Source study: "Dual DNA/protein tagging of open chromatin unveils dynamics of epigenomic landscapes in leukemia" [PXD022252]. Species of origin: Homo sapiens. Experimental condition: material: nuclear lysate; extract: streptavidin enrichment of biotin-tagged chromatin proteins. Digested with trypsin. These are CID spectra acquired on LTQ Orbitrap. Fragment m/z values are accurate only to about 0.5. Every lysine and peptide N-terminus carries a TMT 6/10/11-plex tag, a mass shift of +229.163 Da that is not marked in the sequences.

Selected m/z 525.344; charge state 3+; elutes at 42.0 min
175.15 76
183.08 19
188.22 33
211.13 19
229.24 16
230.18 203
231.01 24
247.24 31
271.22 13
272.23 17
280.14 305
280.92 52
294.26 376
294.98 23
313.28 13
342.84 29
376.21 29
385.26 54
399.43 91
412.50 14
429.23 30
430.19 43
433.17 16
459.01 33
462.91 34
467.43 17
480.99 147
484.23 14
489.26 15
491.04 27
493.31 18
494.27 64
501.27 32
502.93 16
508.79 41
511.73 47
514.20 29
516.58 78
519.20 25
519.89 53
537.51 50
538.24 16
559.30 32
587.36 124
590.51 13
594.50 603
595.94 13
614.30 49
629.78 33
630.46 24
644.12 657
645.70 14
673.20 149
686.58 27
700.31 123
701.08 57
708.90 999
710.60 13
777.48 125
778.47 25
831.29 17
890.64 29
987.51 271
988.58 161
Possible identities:
- KPIYINVIR [99%]
Cleavages seen: 8 of 8
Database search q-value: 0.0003
Source protein: Heparan sulfate 2-O-sulfotransferase 1 (HS2ST1, Q7LGA3)
Protein positions: 156-164
Neutral mass: 1573.010 Da
Matched peaks: 175.15 y1 +R; 501.27 y4 +NVI; 614.30 y5 +I; 777.48 y6 +Y; 987.51 y8 +PI; 494.27 y8^2; 587.36 b1 +K; 294.26 b1^2; 342.84 b2^2 +P; 399.43 b3^2 +I; 480.99 b4^2 +Y; 537.51 b5^2 +I; 594.50 b6^2 +N; 644.12 b7^2 +V; 700.31 b8^2 +I; 559.30 a1; 778.47 y6+i; 988.58 y8+i